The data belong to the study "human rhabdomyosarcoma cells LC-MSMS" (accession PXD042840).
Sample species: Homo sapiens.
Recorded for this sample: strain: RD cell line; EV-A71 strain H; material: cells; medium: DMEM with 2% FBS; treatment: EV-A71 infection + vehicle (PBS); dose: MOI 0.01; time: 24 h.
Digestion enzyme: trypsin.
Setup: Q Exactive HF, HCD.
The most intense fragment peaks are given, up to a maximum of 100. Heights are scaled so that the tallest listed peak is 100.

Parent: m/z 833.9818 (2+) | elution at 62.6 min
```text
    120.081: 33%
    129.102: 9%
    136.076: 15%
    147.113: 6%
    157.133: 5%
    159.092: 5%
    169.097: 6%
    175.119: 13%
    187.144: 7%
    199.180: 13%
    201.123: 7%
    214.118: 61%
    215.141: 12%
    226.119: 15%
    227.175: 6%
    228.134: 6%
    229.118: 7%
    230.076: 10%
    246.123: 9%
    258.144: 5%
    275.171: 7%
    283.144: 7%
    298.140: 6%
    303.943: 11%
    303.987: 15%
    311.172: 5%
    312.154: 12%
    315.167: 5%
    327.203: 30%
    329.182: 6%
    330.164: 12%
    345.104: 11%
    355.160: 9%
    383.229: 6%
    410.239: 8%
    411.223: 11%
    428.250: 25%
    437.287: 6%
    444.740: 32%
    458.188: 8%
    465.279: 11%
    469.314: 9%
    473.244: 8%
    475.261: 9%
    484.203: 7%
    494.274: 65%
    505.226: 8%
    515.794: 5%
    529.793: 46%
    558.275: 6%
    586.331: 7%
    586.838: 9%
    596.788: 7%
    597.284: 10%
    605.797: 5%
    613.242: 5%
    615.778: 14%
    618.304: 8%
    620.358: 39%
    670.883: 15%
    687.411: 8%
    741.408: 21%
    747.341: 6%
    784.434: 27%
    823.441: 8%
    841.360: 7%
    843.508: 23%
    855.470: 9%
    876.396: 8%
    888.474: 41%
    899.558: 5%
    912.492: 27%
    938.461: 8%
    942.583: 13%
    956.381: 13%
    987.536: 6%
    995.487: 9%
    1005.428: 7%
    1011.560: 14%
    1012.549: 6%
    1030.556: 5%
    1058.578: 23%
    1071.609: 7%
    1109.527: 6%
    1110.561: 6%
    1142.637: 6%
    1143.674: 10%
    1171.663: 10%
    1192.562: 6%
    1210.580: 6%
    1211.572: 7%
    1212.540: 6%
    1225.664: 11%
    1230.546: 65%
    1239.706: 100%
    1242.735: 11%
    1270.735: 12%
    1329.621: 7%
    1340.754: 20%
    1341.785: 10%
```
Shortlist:
1. VNITPAEVGVLVGKDR: near certain
PTMs: none
Chemical formula: C73H127N21O23
Calculated mass: 1665.9414 Da
Precursor error: +4.6 ppm
Matched intensity: 32%
Protein's organism: Homo sapiens
Residues the ladder does not order: G9-V10, L11-V12, G13-D15
Assigned peaks: y1 at 175.119, b2 at 214.118, internal-PAE at 298.140, internal-NIT-H2O at 311.172, b3 at 327.203, internal-NIT at 329.182, internal-ITPA at 383.229, b4-H2O at 410.239, b4-NH3 at 411.223, b4 at 428.250, y4 at 475.261, y12^2 at 620.358, y13^2 at 670.883, y6 at 687.411, y15^2 at 784.434, y8 at 843.508, y9 at 942.583, y10 at 1071.609, y11 at 1142.637, y12 at 1239.706, y13 at 1340.754